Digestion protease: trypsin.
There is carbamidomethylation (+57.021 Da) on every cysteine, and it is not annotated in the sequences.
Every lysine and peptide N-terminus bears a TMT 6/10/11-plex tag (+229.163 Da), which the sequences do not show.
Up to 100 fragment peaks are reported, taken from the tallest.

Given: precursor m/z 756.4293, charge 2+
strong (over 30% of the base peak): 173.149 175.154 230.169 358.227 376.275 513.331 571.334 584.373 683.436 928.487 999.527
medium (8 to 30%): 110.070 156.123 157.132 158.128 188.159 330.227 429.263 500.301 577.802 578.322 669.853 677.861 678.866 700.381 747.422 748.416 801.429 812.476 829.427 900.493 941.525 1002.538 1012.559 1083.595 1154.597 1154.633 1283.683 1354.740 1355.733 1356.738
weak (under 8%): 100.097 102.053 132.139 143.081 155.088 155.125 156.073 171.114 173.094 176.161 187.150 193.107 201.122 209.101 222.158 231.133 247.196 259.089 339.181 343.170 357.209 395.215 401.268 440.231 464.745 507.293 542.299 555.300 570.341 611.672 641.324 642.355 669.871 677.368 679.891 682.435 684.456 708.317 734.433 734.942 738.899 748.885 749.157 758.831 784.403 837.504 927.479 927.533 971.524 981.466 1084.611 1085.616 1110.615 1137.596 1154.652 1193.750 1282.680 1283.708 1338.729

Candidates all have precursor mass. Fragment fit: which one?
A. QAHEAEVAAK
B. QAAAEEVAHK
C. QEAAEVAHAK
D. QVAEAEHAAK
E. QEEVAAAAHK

Best fit: B
Tally of matched b and y ions: 6 for A, 18 for B, 5 for C, 3 for D and 7 for E.

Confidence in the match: almost certain, 99%
Peaks accounted for:
- 230.169: tag ion
- 999.527: b8
- 376.275: y1
- 584.373: y3
- 683.436: y4
- 358.227: b1
- 571.334: b4
- 513.331: y2
- 928.487: b7
- 429.263: b2
- 110.070: H immonium
- 829.427: b6
- 747.422: precursor-H2O²⁺
- 812.476: y5
- 500.301: b3
- 1012.559: y7
- 700.381: b5
- 1083.595: y8
- 941.525: y6
- 900.493: a7
- 801.429: a6
- 1154.633: y9
- 143.081: AA internal
- 1137.596: y9-NH3
- 209.101: AH internal
- 401.268: a2
- 102.053: E immonium
- 259.089: EE internal
- 542.299: y8²⁺
- 171.114: VA internal